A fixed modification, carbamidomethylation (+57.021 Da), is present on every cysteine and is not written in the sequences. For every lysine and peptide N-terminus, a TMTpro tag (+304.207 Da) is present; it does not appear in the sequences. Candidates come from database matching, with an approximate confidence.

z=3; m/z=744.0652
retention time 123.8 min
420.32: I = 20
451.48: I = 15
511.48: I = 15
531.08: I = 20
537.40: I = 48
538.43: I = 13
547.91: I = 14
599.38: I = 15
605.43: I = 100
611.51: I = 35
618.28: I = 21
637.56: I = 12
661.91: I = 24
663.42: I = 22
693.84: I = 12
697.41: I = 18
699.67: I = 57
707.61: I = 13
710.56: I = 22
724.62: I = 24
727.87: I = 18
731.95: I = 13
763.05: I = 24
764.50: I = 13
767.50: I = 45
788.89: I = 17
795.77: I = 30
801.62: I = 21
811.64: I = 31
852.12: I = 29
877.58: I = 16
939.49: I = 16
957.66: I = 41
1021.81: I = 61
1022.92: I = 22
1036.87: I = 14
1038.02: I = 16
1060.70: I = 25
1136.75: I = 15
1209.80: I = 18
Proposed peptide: YNDFLHDPLSLCK - very high, 99%
Modified residues: only the fixed ones
Chemical formula: C89[13C]14H158N20[15N]4O28S
Intensity explained: 51%
Backbone bonds with an ion: 8 of 12
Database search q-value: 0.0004
Protein: Putative phospholipase B-like 2 (PLBD2, Q8NHP8)
Fragment annotation:
605.43 b7++
1021.81 y6
767.50 y10++
957.66 b5
611.51 y2
811.64 y4
724.62 y3
1022.92 y6 isotope
710.56 b9++
801.62 b11-H2O++
697.41 b3
1209.80 b7
1136.75 y7
451.48 y1
511.48 y6++
547.91 b6++
637.56 y8++

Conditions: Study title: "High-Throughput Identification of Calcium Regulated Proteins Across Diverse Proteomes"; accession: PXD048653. The sample analysed here came from Homo sapiens. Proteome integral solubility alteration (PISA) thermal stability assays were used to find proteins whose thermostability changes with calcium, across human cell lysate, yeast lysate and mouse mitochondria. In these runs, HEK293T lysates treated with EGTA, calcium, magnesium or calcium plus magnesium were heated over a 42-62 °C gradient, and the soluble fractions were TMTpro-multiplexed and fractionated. The sample: strain: HEK293T; material: cell lysate, soluble fraction after heating; treatment: thermal gradient 42-62 °C (PISA). Proteins were cut into peptides with trypsin. The peptide ions were fragmented by CID; the mass spectrometer was Orbitrap Eclipse. Fragments were measured at unit resolution, so match them within 0.5 m/z.